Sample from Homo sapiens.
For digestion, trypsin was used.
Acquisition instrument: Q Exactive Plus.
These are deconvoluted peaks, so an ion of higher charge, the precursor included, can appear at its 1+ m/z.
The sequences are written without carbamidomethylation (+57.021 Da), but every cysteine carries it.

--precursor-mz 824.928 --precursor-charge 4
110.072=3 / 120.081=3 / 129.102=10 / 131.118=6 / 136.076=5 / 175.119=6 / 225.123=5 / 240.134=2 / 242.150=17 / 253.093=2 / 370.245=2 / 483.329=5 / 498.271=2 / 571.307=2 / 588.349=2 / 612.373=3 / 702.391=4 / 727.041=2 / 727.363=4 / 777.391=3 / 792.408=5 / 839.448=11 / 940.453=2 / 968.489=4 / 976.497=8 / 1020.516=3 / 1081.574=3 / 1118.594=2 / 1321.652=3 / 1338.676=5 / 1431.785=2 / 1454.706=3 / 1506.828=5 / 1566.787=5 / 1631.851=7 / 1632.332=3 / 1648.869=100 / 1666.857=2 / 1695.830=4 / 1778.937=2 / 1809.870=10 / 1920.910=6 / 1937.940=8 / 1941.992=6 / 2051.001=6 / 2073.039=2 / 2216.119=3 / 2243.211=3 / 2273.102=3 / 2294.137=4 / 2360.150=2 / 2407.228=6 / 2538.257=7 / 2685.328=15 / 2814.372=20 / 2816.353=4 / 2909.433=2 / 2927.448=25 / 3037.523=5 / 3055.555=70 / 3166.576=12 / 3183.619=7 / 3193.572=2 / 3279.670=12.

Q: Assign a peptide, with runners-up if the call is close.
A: IQKLEFMLDKLQNEIDQELEHNNSLVR
Confidence in the match: 99%
Lower-ranked matches: n/a

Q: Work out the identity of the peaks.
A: imm(H) 110.072, imm(F) 120.081, y1 175.119, b2-NH3 225.123, b2 242.150, b3 370.245, b4 483.329, y5 588.349, b5 612.373, y6 702.391, y18 3+ 727.041, y7 839.448, y8 968.489, y24 3+ 976.497, y9 1081.574, b9 1118.594, y11-NH3 1321.652, y11 1338.676, y13 1566.787, y14 1695.830, y15 1809.870, y16-NH3 1920.910, y16 1937.940, b16-NH3 1941.992, y17 2051.001, b18 2216.119, y19 2294.137, y20 2407.228, y21 2538.257, y22 2685.328, y23 2814.372, y24-H2O 2909.433, y24 2927.448, y25-H2O 3037.523, y25 3055.555, y26-NH3 3166.576, y26 3183.619